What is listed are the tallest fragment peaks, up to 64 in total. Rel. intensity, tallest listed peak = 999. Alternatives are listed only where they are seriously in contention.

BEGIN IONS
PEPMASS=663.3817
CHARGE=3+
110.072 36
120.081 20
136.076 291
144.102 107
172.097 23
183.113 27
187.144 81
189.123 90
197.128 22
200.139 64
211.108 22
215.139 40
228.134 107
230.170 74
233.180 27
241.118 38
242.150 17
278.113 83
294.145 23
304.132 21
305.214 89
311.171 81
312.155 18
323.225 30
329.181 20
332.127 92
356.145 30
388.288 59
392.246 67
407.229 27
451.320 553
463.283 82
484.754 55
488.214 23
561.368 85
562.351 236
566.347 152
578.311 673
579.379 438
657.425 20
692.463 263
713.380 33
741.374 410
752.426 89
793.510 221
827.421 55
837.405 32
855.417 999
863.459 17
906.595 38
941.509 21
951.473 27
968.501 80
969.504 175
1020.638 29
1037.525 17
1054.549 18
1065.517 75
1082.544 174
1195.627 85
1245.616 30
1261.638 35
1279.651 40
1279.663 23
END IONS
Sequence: (+304.21)-SAN(+0.98)YNLNLTLQK(+304.21), very strong
PTMs: a TMTpro tag on the N-terminus, deamidation on N3 and a TMTpro tag on K12
Molecular formula: C76[13C]14H148N18[15N]4O27
Mass error: -0.1 ppm
Matched intensity: 80%
Backbone bonds with an ion: 11 of 11
Protein's organism: Python bivittatus
Ions assigned: imm(Y) = 136.08 | internal-LT-CO = 187.14 | internal-LT-H2O = 197.13 | internal-NL-CO = 200.14 | internal-LT = 215.14 | internal-NL = 228.13 | internal-LQ = 242.15 | internal-YN = 278.11 | tag ion = 305.21 | internal-NLT-H2O = 311.17 | internal-NLT = 329.18 | b1 = 392.25 | y1 = 451.32 | b2 = 463.28 | y2-H2O = 561.37 | y2-NH3 = 562.35 | b3 = 578.31 | y2 = 579.38 | y3 = 692.46 | a4 = 713.38 | b4 = 741.37 | y4 = 793.51 | a5 = 827.42 | b5-H2O = 837.41 | b5 = 855.42 | y5 = 906.60 | b6-NH3 = 951.47 | b6 = 968.50 | y6 = 1020.64 | a7 = 1054.55 | b7-NH3 = 1065.52 | b7 = 1082.54 | b8 = 1195.63 | b9-NH3 = 1279.65

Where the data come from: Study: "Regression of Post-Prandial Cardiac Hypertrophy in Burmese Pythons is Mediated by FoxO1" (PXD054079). Species of origin: Python bivittatus. Conditions of this sample: material: heart ventricle tissue; mixed: pooled feeding timepoints (TMT multiplex). Digestion of the proteins employed trypsin. MS instrument: Q Exactive HF-X. Multiply charged fragments may be listed at their singly charged m/z, since the data were charge-deconvoluted.